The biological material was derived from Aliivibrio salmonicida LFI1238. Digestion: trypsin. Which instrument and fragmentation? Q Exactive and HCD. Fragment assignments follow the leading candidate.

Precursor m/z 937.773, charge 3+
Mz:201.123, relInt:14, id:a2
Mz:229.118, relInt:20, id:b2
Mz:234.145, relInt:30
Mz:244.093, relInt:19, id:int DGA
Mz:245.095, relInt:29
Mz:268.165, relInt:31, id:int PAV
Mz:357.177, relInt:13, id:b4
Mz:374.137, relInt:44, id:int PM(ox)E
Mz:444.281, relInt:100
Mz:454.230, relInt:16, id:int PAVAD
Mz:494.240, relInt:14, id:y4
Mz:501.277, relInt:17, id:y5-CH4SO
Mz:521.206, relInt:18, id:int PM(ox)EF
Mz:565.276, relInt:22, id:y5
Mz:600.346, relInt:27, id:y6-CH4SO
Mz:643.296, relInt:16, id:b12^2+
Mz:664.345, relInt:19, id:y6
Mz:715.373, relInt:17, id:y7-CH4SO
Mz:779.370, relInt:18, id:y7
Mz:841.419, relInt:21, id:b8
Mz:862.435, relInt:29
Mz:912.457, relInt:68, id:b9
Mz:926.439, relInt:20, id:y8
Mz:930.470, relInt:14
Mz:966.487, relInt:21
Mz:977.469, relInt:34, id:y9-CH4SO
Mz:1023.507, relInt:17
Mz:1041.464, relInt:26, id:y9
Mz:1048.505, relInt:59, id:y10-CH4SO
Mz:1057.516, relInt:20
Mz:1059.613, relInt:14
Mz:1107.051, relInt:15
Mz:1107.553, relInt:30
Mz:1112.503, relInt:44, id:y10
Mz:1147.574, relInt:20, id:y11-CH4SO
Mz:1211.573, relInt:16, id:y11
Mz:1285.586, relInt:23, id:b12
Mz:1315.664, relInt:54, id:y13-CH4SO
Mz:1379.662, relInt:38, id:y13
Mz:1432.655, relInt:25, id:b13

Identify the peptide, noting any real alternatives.
LDGASLHFAPM(ox)EFPAVADFDVATAM(ox)R (0.99)